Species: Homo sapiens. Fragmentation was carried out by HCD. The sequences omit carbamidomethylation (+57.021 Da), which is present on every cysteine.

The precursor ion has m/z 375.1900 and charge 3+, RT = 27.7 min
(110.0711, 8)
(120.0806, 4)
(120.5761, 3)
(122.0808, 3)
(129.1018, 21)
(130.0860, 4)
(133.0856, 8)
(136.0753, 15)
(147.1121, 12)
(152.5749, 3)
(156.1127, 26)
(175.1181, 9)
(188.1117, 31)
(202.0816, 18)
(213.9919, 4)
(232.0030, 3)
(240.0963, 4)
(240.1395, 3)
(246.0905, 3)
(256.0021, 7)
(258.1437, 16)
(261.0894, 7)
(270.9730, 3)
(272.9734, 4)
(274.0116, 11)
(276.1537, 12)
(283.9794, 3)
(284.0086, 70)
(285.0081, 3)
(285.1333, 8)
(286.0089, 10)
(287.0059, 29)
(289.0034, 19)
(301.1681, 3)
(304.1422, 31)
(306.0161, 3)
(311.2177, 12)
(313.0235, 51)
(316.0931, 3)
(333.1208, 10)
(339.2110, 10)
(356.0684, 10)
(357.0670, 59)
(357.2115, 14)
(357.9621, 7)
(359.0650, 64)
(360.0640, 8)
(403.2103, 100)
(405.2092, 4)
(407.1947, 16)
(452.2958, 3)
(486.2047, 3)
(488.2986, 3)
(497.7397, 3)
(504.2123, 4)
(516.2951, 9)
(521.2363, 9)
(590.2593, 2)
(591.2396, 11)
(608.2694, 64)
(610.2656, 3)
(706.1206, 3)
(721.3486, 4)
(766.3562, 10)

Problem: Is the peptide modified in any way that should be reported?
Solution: Yes. To be listed: oxidation on M2.

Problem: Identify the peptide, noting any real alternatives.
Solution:
1) RM(+15.99)VLSNMEK | 99%

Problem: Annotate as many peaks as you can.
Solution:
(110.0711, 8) unknown
(120.0806, 4) unknown
(120.5761, 3) unknown
(122.0808, 3) unknown
(129.1018, 21) y1-H2O
(130.0860, 4) y1-NH3
(133.0856, 8) unknown
(136.0753, 15) unknown
(147.1121, 12) y1
(152.5749, 3) b2++
(156.1127, 26) unknown
(175.1181, 9) unknown
(188.1117, 31) unknown
(202.0816, 18) unknown
(213.9919, 4) unknown
(232.0030, 3) unknown
(240.0963, 4) unknown
(240.1395, 3) unknown
(246.0905, 3) unknown
(256.0021, 7) unknown
(258.1437, 16) y2-H2O
(261.0894, 7) unknown
(270.9730, 3) unknown
(272.9734, 4) unknown
(274.0116, 11) unknown
(276.1537, 12) y2
(283.9794, 3) unknown
(284.0086, 70) unknown
(285.0081, 3) unknown
(285.1333, 8) unknown
(286.0089, 10) unknown
(287.0059, 29) unknown
(289.0034, 19) unknown
(301.1681, 3) unknown
(304.1422, 31) b2
(306.0161, 3) unknown
(311.2177, 12) unknown
(313.0235, 51) unknown
(316.0931, 3) unknown
(333.1208, 10) int SNM
(339.2110, 10) b3-CH4SO
(356.0684, 10) unknown
(357.0670, 59) unknown
(357.2115, 14) unknown
(357.9621, 7) unknown
(359.0650, 64) unknown
(360.0640, 8) unknown
(403.2103, 100) b3
(405.2092, 4) unknown
(407.1947, 16) y3
(452.2958, 3) b4-CH4SO
(486.2047, 3) unknown
(488.2986, 3) a4
(497.7397, 3) unknown
(504.2123, 4) y4-NH3
(516.2951, 9) b4
(521.2363, 9) y4
(590.2593, 2) y5-H2O
(591.2396, 11) y5-NH3
(608.2694, 64) y5
(610.2656, 3) unknown
(706.1206, 3) unknown
(721.3486, 4) y6
(766.3562, 10) unknown